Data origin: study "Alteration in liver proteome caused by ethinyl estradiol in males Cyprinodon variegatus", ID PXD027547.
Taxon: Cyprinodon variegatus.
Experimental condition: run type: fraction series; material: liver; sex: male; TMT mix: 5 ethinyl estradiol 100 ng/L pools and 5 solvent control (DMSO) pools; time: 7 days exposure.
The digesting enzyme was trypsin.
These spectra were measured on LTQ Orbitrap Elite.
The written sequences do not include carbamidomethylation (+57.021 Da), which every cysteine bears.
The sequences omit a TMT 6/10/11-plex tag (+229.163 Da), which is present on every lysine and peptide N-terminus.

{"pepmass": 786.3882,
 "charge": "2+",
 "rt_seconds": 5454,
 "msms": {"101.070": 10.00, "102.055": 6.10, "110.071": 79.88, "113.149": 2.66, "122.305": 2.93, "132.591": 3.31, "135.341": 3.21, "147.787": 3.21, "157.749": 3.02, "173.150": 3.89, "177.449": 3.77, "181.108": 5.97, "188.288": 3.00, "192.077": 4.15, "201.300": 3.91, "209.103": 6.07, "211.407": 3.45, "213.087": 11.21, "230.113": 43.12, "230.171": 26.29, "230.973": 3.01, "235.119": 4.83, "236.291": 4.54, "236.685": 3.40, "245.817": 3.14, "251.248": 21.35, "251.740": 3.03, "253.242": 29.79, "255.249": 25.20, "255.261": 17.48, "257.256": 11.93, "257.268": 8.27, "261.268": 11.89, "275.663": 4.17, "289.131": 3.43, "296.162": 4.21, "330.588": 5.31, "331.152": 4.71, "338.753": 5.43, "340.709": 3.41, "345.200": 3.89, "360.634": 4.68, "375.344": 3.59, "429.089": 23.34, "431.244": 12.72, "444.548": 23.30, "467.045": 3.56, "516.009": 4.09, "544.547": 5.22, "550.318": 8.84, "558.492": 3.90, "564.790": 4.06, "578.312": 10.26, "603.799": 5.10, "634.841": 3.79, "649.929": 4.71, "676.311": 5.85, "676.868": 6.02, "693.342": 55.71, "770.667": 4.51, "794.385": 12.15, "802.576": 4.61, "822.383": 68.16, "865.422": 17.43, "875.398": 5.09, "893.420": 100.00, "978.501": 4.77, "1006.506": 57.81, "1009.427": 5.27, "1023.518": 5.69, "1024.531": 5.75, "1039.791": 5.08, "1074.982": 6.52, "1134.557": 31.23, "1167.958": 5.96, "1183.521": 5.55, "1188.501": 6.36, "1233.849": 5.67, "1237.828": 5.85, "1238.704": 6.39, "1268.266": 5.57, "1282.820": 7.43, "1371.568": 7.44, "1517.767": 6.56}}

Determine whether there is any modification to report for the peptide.
None to report.

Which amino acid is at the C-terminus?
It is asparagine (N).

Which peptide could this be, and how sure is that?
SNFDEALQAHPN
Probability correct: 99%
Close rivals: -

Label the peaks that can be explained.
101.070 = imm(Q); 102.055 = imm(E); 110.071 = imm(H); 181.108 = int. AH-CO; 209.103 = int. AH; 213.087 = y2-NH3; 230.113 = y2; 230.171 = intact tag; 235.119 = int. HP; 431.244 = b2; 550.318 = a3; 578.312 = b3; 676.311 = b4-NH3; 693.342 = b4; 794.385 = a5; 822.383 = b5; 865.422 = a6; 893.420 = b6; 1006.506 = b7; 1134.557 = b8

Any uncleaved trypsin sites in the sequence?
Zero.

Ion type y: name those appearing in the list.
y2.